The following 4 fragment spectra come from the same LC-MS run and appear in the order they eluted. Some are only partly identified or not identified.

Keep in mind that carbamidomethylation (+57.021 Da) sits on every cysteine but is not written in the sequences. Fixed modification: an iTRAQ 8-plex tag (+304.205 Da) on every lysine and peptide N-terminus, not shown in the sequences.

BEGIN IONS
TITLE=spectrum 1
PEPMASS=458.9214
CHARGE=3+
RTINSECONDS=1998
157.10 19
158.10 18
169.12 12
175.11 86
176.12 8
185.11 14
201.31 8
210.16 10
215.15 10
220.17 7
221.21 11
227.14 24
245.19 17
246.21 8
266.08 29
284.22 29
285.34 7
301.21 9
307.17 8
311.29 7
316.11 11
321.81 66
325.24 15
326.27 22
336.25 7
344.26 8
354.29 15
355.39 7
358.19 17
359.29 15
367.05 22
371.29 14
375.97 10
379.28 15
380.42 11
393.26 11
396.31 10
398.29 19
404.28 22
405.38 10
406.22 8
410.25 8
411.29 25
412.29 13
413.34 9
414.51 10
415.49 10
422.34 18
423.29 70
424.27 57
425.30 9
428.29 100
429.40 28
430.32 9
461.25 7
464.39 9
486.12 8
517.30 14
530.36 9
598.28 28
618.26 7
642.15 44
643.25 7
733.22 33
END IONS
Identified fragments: 175.11 [y1] | 642.15 [y6] | 321.81 [y6(2+)] | 379.28 [y7(2+)] | 404.28 [b1] | 517.30 [b2] | 618.26 [b3] | 733.22 [b4] | 157.10 [y1-H2O] | 643.25 [y6 13C]
Top candidate: VLTDPDAPSR
Confidence in the match: 0.99
Next best: none
Elemental formula: C52[13C]7H99N16[15N]O20 | Calculated monoisotopic mass: 1373.7457 Da

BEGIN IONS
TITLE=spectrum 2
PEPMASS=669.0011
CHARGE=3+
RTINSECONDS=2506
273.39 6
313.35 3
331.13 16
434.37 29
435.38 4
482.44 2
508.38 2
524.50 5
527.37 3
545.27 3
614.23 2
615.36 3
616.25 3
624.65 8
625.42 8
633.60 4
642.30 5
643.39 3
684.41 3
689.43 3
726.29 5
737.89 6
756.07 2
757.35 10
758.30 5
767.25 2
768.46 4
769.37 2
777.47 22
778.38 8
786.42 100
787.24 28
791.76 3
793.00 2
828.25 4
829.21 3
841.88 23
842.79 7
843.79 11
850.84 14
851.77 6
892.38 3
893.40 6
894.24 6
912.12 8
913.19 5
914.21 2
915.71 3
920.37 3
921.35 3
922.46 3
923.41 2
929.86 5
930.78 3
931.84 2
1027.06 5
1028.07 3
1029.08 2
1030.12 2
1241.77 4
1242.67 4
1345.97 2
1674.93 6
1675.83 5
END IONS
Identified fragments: 331.13 [y2] | 545.27 [y4] | 273.39 [y4(2+)] | 624.65 [y10(2+)] | 689.43 [y11(2+)] | 737.89 [y12(2+)] | 786.42 [y13(2+)] | 434.37 [b1] | 1674.93 [b12] | 527.37 [y4-H2O] | 642.30 [y5-H2O] | 777.47 [y13-H2O(2+)] | 757.35 [b4 or y6-H2O] | 435.38 [b1 13C] | 1675.83 [b12 13C]
Top candidate: EPPEAIW(+31.99)ADDVDRR
Confidence in the match: 0.90
Next best: none
Elemental formula: C79[13C]7H133N24[15N]O30 | Calculated monoisotopic mass: 2003.9855 Da

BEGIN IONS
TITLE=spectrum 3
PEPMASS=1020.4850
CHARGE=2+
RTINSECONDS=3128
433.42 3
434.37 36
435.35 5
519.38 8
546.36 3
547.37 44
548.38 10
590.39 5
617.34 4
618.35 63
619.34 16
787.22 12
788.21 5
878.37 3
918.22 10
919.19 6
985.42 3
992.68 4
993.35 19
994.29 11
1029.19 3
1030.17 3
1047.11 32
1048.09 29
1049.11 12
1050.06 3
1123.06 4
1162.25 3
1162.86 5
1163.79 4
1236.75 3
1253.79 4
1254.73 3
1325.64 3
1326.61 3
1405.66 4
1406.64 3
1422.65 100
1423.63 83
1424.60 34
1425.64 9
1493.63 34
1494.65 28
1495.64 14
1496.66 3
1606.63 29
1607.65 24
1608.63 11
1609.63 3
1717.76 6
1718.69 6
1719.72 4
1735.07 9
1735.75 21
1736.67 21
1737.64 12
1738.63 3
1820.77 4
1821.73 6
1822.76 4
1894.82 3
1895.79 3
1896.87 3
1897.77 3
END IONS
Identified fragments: 918.22 [y6] | 1047.11 [y7] | 1325.64 [y9] | 1422.65 [y10] | 1493.63 [y11] | 1606.63 [y12] | 434.37 [b1] | 547.37 [b2] | 618.35 [b3] | 878.37 [b5] | 993.35 [b6] | 1236.75 [b8] | 787.22 [y5-NH3] | 1405.66 [y10-NH3] | 519.38 [a2] | 590.39 [a3] | 435.35 [b1 13C] | 548.38 [b2 13C] | 619.34 [b3 13C] | 788.21 [y5-NH3 13C] | 919.19 [y6 13C] | 994.29 [b6 13C] | 1326.61 [y9 13C] | 1406.64 [y10-NH3 13C] | 1423.63 [y10 13C] | 1494.65 [y11 13C] | 1607.65 [y12 13C]
Top candidate: ELAPYDENW(+31.99)FYTR
Confidence in the match: 0.90
Next best: none
Elemental formula: C87[13C]7H130N21[15N]O29 | Calculated monoisotopic mass: 2038.9579 Da

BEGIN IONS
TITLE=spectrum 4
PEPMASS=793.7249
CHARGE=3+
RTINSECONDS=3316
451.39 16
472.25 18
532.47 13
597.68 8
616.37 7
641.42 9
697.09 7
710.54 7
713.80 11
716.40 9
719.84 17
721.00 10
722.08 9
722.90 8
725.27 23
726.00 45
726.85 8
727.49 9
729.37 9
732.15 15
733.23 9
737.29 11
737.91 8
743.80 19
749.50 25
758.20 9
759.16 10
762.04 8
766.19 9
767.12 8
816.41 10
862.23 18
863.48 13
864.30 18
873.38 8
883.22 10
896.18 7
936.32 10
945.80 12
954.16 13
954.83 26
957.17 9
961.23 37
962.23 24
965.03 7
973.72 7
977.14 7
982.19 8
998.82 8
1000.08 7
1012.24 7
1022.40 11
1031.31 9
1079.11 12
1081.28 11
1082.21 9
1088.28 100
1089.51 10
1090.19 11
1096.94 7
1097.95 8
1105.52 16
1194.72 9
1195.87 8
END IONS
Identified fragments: 472.25 [y5] | 883.22 [y8] | 1194.72 [b8] | 1088.28 [b18(2+)] | 863.48 [b5-H2O] | 1195.87 [b8 13C]
Top candidate: DLYANTVLSGGTTM(+15.99)YPGIAD
Confidence in the match: 0.65
Next best: something else, probability 0.35

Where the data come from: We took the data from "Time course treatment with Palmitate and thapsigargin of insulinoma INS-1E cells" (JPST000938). The specimen is from Rattus rattus. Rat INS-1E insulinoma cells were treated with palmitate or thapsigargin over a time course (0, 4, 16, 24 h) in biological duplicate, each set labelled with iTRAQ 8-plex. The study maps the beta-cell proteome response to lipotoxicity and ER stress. Sample details: material: INS-1E insulinoma cells; strain: INS-1E. Proteins were cut into peptides with trypsin. The spectra come from LTQ Orbitrap Velos, and fragmentation was by CID. Low-resolution MS/MS; allow 0.5 m/z on fragment masses.